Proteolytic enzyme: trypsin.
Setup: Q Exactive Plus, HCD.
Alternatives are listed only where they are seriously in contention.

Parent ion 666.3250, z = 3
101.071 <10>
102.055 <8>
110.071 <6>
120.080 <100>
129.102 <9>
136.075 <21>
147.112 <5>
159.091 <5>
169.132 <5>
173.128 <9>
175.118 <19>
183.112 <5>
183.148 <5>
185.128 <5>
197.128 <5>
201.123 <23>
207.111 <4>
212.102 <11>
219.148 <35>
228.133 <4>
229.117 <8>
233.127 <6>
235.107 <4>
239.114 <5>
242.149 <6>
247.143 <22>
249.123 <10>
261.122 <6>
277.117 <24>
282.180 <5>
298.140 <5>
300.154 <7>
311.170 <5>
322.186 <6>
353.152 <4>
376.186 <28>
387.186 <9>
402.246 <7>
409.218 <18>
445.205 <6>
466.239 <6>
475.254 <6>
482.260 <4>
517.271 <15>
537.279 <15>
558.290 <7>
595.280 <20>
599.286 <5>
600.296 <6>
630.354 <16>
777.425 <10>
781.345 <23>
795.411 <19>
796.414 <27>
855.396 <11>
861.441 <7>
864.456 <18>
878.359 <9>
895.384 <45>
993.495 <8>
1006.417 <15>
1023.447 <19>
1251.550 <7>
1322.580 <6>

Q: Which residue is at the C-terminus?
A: Arginine, written R.

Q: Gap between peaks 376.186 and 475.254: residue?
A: Gap 99.068: valine (V), residue mass 99.068.

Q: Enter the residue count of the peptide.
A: Its length is 17 residues.

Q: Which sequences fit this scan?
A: VFEVSLADLQNDEQSFR
Match confidence: 99%
Alternatives: n/a

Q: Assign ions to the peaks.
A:
* 120.080 = immonium F
* 895.384 = y7
* 219.148 = a2
* 376.186 = b3
* 277.117 = internal-FE
* 201.123 = internal-SL
* 781.345 = y6
* 247.143 = b2
* 175.118 = y1
* 1023.447 = y8
* 409.218 = y3
* 537.279 = y4
* 1006.417 = y8-NH3
* 249.123 = internal-FE-CO
* 101.071 = immonium Q
* 878.359 = y7-NH3
* 387.186 = internal-SLAD
* 173.128 = internal-SL-CO
* 229.117 = internal-EV
* 102.055 = immonium E
* 1251.550 = y10
* 300.154 = internal-LAD
* 242.149 = internal-LQ
* 322.186 = y2
* 475.254 = b4
* 185.128 = internal-LA
* 183.112 = internal-SL-H2O
* 235.107 = internal-SF
* 207.111 = internal-SF-CO